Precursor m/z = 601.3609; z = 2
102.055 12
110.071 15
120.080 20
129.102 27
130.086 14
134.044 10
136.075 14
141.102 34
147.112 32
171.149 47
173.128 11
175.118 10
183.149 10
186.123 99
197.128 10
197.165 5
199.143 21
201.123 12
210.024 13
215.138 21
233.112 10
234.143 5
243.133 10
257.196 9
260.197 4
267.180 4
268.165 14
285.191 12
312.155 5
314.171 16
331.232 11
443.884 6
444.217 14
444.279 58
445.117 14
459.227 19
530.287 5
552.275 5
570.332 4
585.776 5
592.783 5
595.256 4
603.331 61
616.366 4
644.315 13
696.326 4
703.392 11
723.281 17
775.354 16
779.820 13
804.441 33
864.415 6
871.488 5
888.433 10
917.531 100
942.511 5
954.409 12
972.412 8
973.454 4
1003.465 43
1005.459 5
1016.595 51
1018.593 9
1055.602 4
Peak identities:
ion	m/z
y1 +K	147.112
y2 +I	260.197
y3 +A	331.232
y6 +LGD	616.366
y7 +S	703.392
y8 +T	804.441
y9 +L	917.531
y10 +V	1016.595
b2 +K(cam)V	285.191
b8	871.488
b9 +A	942.511
b10 +I	1055.602
y1-H2O	129.102
y1-NH3	130.086
b2-H2O	267.180
b2-NH3	268.165
a2	257.196
First choice: K(cam)VLTSLGDAIK
Confidence in the match: 0.50
Competing matches: (cam)-KVLTSLGDAIK 0.35
Too few site-determining ions to place the modification firmly.
From protein: Hemoglobin subunit gamma-2 (HBG2, P69892); Precursor neutral mass: 1200.707 Da

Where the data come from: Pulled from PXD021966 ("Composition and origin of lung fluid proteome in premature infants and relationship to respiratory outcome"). Taxon: Homo sapiens. Sample details: material: tracheal aspirate; clinical group: intubated premature infant with lung injury. The digestion used trypsin. Which instrument and fragmentation? Q Exactive and HCD.